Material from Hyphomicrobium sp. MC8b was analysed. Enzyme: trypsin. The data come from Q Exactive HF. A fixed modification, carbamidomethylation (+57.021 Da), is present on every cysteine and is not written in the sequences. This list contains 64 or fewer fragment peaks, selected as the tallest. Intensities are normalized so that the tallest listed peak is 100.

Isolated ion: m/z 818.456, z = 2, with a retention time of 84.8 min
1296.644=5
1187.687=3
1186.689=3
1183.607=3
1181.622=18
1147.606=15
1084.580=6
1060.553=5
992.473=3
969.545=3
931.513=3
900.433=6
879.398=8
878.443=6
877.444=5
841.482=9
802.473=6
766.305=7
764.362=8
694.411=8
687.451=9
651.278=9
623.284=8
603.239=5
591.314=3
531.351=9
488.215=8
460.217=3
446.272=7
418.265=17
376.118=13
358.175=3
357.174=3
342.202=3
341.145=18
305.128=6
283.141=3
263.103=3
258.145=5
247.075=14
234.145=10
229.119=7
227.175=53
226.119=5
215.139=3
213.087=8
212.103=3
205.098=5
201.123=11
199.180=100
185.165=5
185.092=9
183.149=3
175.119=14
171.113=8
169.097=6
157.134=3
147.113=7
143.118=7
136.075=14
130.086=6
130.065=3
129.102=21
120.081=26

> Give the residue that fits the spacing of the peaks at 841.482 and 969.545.
Spacing 128.063 -> glutamine (Q), residue mass 128.059.

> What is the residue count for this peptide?
Length: 14 residues.

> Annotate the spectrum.
147.113 = y1 +K, 234.145 = y2 +S, 418.265 = y4 +LA, 531.351 = y5 +I, 694.411 = y6 +Y, 841.482 = y7 +F, 969.545 = y8 +Q, 1181.622 = y10 +PD, 591.314 = y10++, 1296.644 = y11 +D, 227.175 = b2 +LI, 129.102 = y1-H2O, 130.086 = y1-NH3, 199.180 = a2, 185.092 = DP-CO internal, 201.123 = LD-CO internal, 213.087 = DP internal, 229.119 = LD internal, 341.145 = PDQ internal, 342.202 = ILD internal, 488.215 = PDQF internal, 651.278 = PDQFY internal, 764.362 = PDQFYI internal, 120.081 = imm. F, 136.075 = imm. Y

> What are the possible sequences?
LILDPDQFYILASK
Conf.: confident

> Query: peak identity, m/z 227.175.
m/z 227.175 is identified as b2, representing the first 2 residues (LI), charge 1+.

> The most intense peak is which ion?
The peak at m/z 199.180 belongs to a2, i.e. the first 2 residues (LI), charge 1+, minus CO.

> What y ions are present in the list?
y1, y2, y4, y5, y6, y7, y8, y10 and y11.

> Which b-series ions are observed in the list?
b2.